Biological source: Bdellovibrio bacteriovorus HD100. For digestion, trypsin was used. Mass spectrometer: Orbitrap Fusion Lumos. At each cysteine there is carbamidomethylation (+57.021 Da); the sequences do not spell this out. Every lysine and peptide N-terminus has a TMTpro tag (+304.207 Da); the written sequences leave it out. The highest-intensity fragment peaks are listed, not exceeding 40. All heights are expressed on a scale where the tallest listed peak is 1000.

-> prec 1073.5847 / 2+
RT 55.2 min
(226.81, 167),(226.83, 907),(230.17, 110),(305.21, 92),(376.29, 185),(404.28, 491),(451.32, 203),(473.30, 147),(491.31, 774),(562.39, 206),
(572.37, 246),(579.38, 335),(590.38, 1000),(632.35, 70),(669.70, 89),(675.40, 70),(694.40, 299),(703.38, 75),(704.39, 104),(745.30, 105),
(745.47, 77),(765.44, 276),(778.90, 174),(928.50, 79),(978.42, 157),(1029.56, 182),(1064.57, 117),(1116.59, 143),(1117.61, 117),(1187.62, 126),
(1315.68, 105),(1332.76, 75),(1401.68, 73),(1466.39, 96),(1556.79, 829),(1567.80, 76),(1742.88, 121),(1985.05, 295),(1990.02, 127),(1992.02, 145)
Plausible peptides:
1. VSVPGSQASTYADQK - 99%
Theoretical neutral mass: 2145.1563 Da
Bonds covered: 12 of 14
Protein match: Uncharacterized protein (Bd1448, Q6MN17)
Organism: Bdellovibrio bacteriovorus
Marked peaks:
- 305.21: whole tag
- 376.29: a_1
- 404.28: b_1
- 451.32: y_1
- 473.30: b_2-H2O
- 491.31: b_2
- 562.39: a_3
- 572.37: b_3-H2O
- 579.38: y_2
- 590.38: b_3
- 694.40: y_3
- 765.44: y_4
- 778.90: y_12++
- 928.50: y_5
- 1029.56: y_6
- 1064.57: p-H2O++
- 1116.59: y_7
- 1117.61: b_9
- 1187.62: y_8
- 1315.68: y_9
- 1556.79: y_12
- 1567.80: b_13
- 1742.88: y_14